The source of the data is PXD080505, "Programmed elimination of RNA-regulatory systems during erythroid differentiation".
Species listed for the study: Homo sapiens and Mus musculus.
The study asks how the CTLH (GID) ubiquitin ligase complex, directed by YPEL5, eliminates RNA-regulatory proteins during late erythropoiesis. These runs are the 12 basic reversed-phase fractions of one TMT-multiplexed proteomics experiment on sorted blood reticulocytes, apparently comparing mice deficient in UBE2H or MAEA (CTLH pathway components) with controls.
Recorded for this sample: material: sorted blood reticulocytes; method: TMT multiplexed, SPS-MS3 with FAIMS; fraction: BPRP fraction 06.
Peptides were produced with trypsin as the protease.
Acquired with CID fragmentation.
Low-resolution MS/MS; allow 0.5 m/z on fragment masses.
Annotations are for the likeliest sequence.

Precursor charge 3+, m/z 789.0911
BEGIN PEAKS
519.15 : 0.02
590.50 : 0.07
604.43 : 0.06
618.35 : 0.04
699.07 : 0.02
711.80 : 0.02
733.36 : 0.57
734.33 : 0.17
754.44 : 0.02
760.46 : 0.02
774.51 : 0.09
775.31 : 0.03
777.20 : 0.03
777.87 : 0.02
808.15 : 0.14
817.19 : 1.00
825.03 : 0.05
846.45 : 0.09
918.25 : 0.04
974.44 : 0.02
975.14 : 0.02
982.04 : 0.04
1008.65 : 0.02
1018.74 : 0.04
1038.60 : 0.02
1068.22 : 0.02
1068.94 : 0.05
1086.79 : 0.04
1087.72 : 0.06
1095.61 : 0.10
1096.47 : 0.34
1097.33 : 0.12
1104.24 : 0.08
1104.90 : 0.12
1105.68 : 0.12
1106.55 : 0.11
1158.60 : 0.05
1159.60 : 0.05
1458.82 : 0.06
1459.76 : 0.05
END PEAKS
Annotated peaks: 817.19: y13(2+) | 733.36: b5 | 1096.47: b17(2+) | 734.33: b5 13C | 808.15: y13-H2O(2+) | 846.45: b6 | 604.43: b9(2+) | 825.03: b13(2+) | 1158.60: y9 | 618.35: b4 | 982.04: b15(2+) | 918.25: b14(2+) | 519.15: b3 | 760.46: y12(2+) | 974.44: y16(2+)
Candidate: (+229.16)-TSTVDLPIESQLLWQLDR + a sodium ion in place of a proton (+21.982 Da) (site open)
Probability: 0.40
Lower-ranked matches: -
Precursor neutral mass: 2364.251 Da